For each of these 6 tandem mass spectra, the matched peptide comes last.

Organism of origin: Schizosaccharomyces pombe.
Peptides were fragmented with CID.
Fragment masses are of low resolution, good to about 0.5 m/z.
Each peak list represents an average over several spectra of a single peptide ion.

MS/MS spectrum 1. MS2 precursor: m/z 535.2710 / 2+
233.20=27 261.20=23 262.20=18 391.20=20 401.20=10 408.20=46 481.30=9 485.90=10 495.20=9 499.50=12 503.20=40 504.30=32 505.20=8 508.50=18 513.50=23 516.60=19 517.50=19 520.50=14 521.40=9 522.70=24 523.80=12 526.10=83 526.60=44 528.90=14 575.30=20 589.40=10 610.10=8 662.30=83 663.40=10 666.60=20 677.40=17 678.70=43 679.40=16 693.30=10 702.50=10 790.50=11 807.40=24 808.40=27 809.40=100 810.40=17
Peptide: M[Oxidation]LFSAIESR (confident, 99%)
PTMs: oxidation on M1
Formula: C46H76N12O15S
Source protein: Chromatin structure-remodeling complex subunit rsc9 (rsc9, Q9P7W8)
Explained peaks: a2 (233.20) | b2 (261.20) | y2 (262.20) | y3 (391.20) | b3 (408.20) | b4 (495.20) | y4 (504.30) | y4 isotope (505.20) | precursor-H2O^2 (526.10) | y5 (575.30) | y6 (662.30) | y6 isotope (663.40) | b6 (679.40) | b7 (808.40) | y7 (809.40) | y7 isotope (810.40)

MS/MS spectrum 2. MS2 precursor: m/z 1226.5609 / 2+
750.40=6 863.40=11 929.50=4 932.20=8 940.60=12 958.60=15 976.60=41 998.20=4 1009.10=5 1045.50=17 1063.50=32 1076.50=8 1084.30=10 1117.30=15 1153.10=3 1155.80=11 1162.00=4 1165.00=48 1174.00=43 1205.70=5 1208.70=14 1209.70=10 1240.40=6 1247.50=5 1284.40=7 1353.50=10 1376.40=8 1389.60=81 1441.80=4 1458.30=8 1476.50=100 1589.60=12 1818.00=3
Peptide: IIYGSTDILSPSEFM[Oxidation]EEM[Oxidation]ASLS (probable, 90%)
PTMs: oxidation on M15 and oxidation on M18
Formula: C106H166N22O40S2
Source protein: Protein sly1 (sly1, O74534)
Explained peaks: b7 (750.40) | b8 (863.40) | y8 (929.50) | b9-H2O (958.60) | b9 (976.60) | b10-H2O (1045.50) | b10 (1063.50) | y9 (1076.50) | y10 (1205.70) | b12 (1247.50) | y12 (1389.60) | y13 (1476.50) | y14 (1589.60) | y16 (1818.00)

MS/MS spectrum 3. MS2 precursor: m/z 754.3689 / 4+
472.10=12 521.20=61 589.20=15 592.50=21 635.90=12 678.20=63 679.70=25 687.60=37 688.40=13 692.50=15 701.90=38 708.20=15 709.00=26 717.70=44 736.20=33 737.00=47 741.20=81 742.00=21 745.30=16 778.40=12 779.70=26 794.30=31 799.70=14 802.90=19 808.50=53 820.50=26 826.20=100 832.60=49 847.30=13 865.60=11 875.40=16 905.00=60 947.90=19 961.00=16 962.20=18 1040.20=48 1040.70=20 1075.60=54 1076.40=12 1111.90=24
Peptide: RPPGLFAAMNDAIATAHADSAAADSAFAQR (probable, 90%)
PTMs: none
Formula: C129H200N40O42S
Source protein: Myosin-1 (myo1, Q9Y7Z8)
Explained peaks: y4 or b5 (521.20) | b23^3 (741.20) | y15^2 (745.30) | y7 (794.30) | b16^2 (799.70) | b25^3 (808.50) | y8-H2O (847.30) | y8 (865.60) | b28^3 (905.00) | b19^2 (961.00) | b21^2 (1040.20) | b22^2 (1075.60)

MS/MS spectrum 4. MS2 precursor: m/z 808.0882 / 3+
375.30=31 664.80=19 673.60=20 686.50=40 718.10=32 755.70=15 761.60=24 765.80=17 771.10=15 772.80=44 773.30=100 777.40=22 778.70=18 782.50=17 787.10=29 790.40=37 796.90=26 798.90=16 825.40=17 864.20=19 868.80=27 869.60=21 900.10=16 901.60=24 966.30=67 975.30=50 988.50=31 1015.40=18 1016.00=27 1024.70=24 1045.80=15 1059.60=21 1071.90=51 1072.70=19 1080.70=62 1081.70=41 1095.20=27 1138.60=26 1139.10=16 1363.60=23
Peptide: NFLVFQGDVETIASQSPLELSK (probable, 90%)
PTMs: none
Formula: C109H172N26O36
Source protein: Structural maintenance of chromosomes protein 1 (psm1, O94383)
Explained peaks: b3 (375.30) | b12-H2O^2 (673.60) | y6 (686.50) | b13^2 (718.10) | b14^2 (761.60) | y7 (773.30) | b15^2 (825.40) | b16^2 (868.80) | y8 or y17^2 (901.60) | y18^2 (975.30) | y9 (988.50) | y19^2 (1024.70) | y10 (1059.60) | b20^2 (1095.20) | b21^2 (1138.60) | b12 (1363.60)

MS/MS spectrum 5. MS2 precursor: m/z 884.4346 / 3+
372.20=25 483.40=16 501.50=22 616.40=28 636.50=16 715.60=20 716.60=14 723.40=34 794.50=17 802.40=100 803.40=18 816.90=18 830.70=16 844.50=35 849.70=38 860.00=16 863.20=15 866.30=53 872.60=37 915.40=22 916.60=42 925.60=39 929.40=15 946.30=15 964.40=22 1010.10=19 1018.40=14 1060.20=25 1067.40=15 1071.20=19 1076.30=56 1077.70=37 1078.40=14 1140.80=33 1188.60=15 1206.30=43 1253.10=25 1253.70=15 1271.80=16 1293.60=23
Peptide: SGTSSISSSGILESSPATSISVDEPQK (confident, 99%)
PTMs: none
Formula: C109H183N29O47
Source protein: Eukaryotic translation initiation factor 5B (SPAC56F8.03, Q10251)
Explained peaks: y3 (372.20) | y5 (616.40) | y12^2 (636.50) | y6 (715.60) | y14^2 (723.40) | b9 (794.50) | y7 (802.40) | y7 isotope (803.40) | y16^2 (844.50) | b19-H2O^2 (860.00) | y8 (915.40) | b20-H2O^2 (916.60) | b20^2 (925.60) | y18^2 (929.40) | b11-H2O (946.30) | b11 (964.40) | b22^2 (1018.40) | y21^2 (1060.20) | b23^2 (1076.30) | b12 (1077.70) | b24^2 (1140.80) | b13-H2O (1188.60) | b26^2 (1253.10) | y12 (1271.80) | b14 (1293.60)

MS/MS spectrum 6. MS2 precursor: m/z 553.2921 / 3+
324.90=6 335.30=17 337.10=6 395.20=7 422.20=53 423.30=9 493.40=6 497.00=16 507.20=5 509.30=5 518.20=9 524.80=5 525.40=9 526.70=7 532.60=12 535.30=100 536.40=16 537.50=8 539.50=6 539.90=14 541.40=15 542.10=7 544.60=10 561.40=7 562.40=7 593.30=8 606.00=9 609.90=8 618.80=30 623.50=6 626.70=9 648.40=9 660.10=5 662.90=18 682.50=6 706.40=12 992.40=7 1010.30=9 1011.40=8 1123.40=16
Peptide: LYSVELFSAILSC[Carbamidomethyl]R (probable, 90%)
PTMs: carbamidomethylation on C13
Formula: C75H120N18O22S
Source protein: Intracellular protein transport protein uso1 (uso1, Q09857)
Explained peaks: y5^2 (324.90) | y2 (335.30) | y3 (422.20) | y3 isotope (423.30) | b9-H2O^2 (497.00) | y4-NH3 (518.20) | y9-H2O^2 (524.80) | y4 (535.30) | y4 isotope (536.40) | b10^2 (562.40) | b11-H2O^2 (609.90) | b11^2 (618.80) | y5 (648.40) | y12-H2O^2 (682.50) | b9 (1010.30) | b10 (1123.40)